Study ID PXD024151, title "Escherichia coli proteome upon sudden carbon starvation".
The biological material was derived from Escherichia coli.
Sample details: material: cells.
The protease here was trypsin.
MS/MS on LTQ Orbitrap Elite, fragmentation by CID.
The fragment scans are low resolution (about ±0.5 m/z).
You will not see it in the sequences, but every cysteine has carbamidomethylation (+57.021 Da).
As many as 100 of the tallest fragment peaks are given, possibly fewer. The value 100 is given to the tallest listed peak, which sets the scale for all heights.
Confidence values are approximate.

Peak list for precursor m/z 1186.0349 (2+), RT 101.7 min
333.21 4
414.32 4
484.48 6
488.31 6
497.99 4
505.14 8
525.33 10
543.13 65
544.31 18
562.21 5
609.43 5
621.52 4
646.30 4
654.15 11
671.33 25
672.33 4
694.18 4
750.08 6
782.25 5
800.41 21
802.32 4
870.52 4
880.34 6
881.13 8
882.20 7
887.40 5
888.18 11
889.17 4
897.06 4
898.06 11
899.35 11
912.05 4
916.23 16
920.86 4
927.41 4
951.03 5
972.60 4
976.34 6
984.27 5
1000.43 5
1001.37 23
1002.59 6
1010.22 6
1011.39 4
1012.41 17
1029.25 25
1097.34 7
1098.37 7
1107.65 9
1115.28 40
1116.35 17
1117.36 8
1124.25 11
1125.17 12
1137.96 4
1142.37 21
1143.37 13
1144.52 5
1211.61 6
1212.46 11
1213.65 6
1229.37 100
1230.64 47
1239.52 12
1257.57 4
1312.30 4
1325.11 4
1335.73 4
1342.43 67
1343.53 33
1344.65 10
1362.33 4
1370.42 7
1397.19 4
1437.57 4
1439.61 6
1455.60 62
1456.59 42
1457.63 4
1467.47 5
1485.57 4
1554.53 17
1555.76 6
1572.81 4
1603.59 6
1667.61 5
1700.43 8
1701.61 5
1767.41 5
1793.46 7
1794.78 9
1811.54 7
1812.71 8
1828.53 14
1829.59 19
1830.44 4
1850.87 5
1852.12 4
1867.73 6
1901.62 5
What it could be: {"FWAGYSWQDNSDGSGAVRPDR": 0.90}
Elemental formula: C104H143N31O34 | Calculated monoisotopic mass: 2370.0414 Da | Precursor error: +5.8 ppm | Intensity explained: 32% | Cleavages seen: 4 of 20 | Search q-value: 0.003 | Protein match: Alpha-2-macroglobulin (yfhM, P76578) | Protein's organism: Escherichia coli | Precursor neutral mass: 2370.055 Da | Order taken from the database: F1-W7, Q8-D9, N10-S11, D12-V17, R18-R21
Fragment ions:
  543.13 y4
  544.31 y4+i
  694.18 b6-H2O
  880.34 b7-H2O
  898.06 b7
  1012.41 y10-NH3
  1029.25 y10
  1098.37 y11-H2O
  1124.25 b9-NH3
  1212.46 y12-H2O
  1213.65 y12-H2O+i
  1230.64 y12
  1342.43 b11
  1343.53 b11+i
  1811.54 b17-NH3
  1812.71 b17-NH3+i
  1828.53 b17
  1829.59 b17+i